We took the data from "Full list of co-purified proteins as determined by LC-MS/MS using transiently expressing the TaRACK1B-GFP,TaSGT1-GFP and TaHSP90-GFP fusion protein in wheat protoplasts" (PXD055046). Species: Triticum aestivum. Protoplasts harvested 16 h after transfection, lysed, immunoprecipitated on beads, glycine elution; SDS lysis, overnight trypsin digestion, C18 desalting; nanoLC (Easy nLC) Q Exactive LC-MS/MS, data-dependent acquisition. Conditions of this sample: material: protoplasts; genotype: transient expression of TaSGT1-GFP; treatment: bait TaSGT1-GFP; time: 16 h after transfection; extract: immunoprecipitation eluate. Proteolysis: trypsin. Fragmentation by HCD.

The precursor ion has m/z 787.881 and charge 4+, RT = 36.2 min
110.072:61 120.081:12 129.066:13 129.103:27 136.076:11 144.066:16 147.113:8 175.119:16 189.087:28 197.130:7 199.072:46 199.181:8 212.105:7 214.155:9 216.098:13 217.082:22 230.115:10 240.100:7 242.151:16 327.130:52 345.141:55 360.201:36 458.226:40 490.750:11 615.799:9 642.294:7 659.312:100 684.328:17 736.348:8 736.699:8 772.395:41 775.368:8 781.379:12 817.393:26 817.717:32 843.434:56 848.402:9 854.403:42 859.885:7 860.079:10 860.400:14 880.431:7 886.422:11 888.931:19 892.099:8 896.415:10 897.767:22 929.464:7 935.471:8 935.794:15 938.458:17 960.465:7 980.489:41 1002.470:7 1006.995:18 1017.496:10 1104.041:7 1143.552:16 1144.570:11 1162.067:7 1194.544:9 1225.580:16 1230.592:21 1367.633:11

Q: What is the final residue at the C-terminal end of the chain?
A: That is arginine (R).

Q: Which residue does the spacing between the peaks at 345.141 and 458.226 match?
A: Observed difference: 113.085. Matching residue: leucine or isoleucine (L/I). Residue mass: 113.084.

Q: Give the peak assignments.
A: immonium H 110.072, immonium F 120.081, int(GA) 129.066, immonium Y 136.076, y1 175.119, a2 189.087, b2-H2O 199.072, int(TQ-H2O) 212.105, int(QL-CO) 214.155, b2 217.082, int(TQ) 230.115, int(QL) 242.151, b3-H2O 327.130, b3 345.141, y3 360.201, b4 458.226, y9++ 490.750, y11++ 615.799, y6-NH3 642.294, y6 659.312, y12++ 684.328, y19+++ 736.348, y7 772.395, y22+++ 817.393, y8 843.434, y23+++ 860.079, y15++ 888.931, b24+++ 892.099, y24+++ 897.767, y16-H2O++ 929.464, y25+++ 935.471, y16++ 938.458, y9 980.489, y17++ 1006.995, y19++ 1104.041, y10 1143.552, y22++ 1225.580, y11 1230.592, y12 1367.633

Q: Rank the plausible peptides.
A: DTQLLQGADGHHVYFVHSYHALPSDANR
Reliability: very strong
Runners-up: none found

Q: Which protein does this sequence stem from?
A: Imidazole glycerol phosphate synthase hisHF (LOC123085324, A0A3B6HQ17), residues 178 to 205 (not unique: other genes encoding it, 3).

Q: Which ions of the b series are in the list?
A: b2, b3, b4 and b24.

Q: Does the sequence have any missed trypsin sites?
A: None present.